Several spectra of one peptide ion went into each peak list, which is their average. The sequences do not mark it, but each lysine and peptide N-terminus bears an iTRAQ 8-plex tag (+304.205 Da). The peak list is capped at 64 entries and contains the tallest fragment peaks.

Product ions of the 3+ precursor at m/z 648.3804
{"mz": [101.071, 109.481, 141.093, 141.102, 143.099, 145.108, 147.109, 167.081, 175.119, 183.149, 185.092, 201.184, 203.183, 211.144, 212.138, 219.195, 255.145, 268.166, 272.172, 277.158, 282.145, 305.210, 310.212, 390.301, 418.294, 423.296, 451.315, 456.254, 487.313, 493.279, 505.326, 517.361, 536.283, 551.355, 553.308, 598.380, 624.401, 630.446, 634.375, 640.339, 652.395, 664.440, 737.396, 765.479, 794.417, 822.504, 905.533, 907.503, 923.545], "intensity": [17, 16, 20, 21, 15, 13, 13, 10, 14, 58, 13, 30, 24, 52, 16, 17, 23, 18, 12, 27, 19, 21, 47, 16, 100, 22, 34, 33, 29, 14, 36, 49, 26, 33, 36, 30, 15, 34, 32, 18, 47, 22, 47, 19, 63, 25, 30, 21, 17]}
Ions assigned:
| m/z | ion |
|---|---|
| 175.119 | y1 +R |
| 272.172 | y2 +P |
| 456.254 | y4 +PS |
| 553.308 | y5 +P |
| 277.158 | y5 2+ |
| 640.339 | y6 +S |
| 737.396 | y7 +P |
| 794.417 | y8 +G |
| 907.503 | y9 +I |
| 418.294 | b1 +I |
| 505.326 | b2 +S |
| 652.395 | b3 +F |
| 765.479 | b4 +L |
| 822.504 | b5 +G |
| 923.545 | b6 +T |
| 255.145 | y2-NH3 |
| 536.283 | y5-NH3 |
| 487.313 | b2-H2O |
| 905.533 | b6-H2O |
| 390.301 | a1 |
| 624.401 | a3 |
| 167.081 | int. PS-H2O |
| 185.092 | int. PS |
| 268.166 | int. IGP |
| 282.145 | int. PSP |
| 305.210 | tag ion |
Ranking:
1. ISFLGTLIGPSPPSPR: 99%
Modifications: only the fixed ones | Calculated monoisotopic mass: 1942.1195 Da | Matched intensity: 54% | Bonds covered: 14 of 15 | Protein match: Subtilisin-like protease SBT1.4 (SBT1.4, Q9LVJ1) | Residues: 474-489 | Species: Arabidopsis thaliana | Order taken from the database: P13-S14

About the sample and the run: The sample was sourced from Arabidopsis thaliana. The spectra were recorded with HCD fragmentation.